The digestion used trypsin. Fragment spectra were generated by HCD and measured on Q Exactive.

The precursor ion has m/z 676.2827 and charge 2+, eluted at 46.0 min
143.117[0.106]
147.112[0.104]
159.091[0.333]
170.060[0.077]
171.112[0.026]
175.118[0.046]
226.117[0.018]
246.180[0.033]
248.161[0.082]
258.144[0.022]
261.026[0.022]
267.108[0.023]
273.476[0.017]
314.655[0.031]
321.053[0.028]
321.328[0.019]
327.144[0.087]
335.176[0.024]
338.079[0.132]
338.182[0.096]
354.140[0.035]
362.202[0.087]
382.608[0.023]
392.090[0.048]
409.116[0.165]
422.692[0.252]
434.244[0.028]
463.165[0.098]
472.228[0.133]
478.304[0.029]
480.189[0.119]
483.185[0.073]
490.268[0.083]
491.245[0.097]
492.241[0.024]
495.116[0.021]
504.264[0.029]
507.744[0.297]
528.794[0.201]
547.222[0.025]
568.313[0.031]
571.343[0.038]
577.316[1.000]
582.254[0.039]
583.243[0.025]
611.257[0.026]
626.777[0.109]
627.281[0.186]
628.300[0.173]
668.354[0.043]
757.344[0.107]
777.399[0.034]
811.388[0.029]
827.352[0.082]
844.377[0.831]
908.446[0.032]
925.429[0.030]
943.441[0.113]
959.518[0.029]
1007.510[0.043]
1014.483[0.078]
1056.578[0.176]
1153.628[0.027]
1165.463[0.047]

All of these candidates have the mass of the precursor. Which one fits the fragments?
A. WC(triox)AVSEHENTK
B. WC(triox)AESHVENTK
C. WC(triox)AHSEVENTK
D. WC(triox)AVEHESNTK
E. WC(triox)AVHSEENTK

Candidate A. For the b and y ions, the match counts are 16 for A, 12 for B, 12 for C, 13 for D and 14 for E.

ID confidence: probable, 90%
Fragment annotation:
143.117  int(AV-CO)
147.112  y1
159.091  immonium W
171.112  int(AV)
248.161  y2
258.144  int(AVS)
267.108  int(EH)
314.655  y5²⁺
338.079  b2
354.140  int(SEH)
362.202  y3
409.116  b3
422.692  y7²⁺
472.228  y8²⁺
483.185  int(SEHE)
491.245  y4
507.744  y9²⁺
583.243  y10²⁺
628.300  y5
757.344  y6
827.352  y7-NH3
844.377  y7
925.429  y8-H2O
943.441  y8
1014.483  y9